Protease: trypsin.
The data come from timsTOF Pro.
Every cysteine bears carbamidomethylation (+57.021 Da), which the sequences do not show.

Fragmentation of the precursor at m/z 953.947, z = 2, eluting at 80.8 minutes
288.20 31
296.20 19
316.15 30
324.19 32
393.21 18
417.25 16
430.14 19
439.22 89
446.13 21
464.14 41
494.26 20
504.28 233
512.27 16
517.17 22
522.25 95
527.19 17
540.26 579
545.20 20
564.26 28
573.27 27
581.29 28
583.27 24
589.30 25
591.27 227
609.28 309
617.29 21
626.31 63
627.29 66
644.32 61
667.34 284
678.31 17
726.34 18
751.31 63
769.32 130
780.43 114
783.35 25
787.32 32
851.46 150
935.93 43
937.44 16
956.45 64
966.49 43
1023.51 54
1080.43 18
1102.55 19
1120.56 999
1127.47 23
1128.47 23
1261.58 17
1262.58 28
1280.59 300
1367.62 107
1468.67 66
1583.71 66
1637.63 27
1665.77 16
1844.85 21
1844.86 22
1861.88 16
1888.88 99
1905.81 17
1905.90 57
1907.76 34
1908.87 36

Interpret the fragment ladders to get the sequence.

With m/z 953.947 and charge 2+, the precursor has a neutral mass of 1905.879 Da.

y ladder as read from the C-terminus, with water plus a proton (19.018) as the base:
y2 288.20: +269.18 = maybe L/I + R; order not shown
y3 417.25: +129.05 = E
y4 504.28: +87.03 = S
y5 667.34: +163.06 = Y
y6 780.43: +113.09 = L/I
y7 851.46: +71.03 = A
y8 966.49: +115.03 = D
y9 1023.51: +57.02 = G
y10 1120.56: +97.05 = P
y11 1280.59: +160.03 = C(+57.02)
y12 1367.62: +87.03 = S
y13 1468.67: +101.05 = T
y14 1583.71: +115.04 = D
Last y -> MH+ (whole peptide): 323.18 = an open gap

b ions, from the N-terminus, starting at a proton (1.007):
b ion 324.19: +323.18 = an open gap
b ion 439.22: +115.03 = D
b ion 540.26: +101.04 = T
b ion 627.29: +87.03 = S
b ion 787.32: +160.03 = C(+57.02)
b ion 1127.47: +340.15 = an open gap

Together the steps give <323.18>DTSCPGDALYSE<269.18>, with each open stretch written as its mass. L stands for leucine or isoleucine, which have the same mass.

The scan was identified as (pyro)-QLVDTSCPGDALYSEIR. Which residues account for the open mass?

- (pyro)-QLV: calculated 323.185, observed 323.18
- IR: calculated 269.185, observed 269.18
Its calculated mass is 1905.878 Da, and the precursor gives 1905.879.

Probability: 99%
Peak identities: 288.20 = y2 | 417.25 = y3 | 504.28 = y4 | 667.34 = y5 | 780.43 = y6 | 851.46 = y7 | 966.49 = y8 | 1023.51 = y9 | 1120.56 = y10 | 1280.59 = y11 | 1367.62 = y12 | 1468.67 = y13 | 1583.71 = y14 | 324.19 = b3 | 439.22 = b4 | 540.26 = b5 | 627.29 = b6 | 787.32 = b7 | 1127.47 = b11 | 1102.55 = y10-H2O | 1262.58 = y11-H2O | 783.35 = y14-H2O^2 | 522.25 = b5-H2O | 609.28 = b6-H2O | 769.32 = b7-H2O | 296.20 = a3 | 512.27 = a5 | 316.15 = internal VDT | 430.14 = internal CPGD | 464.14 = internal DTSC | 617.29 = internal PGDALY | 1128.47 = b11 isotope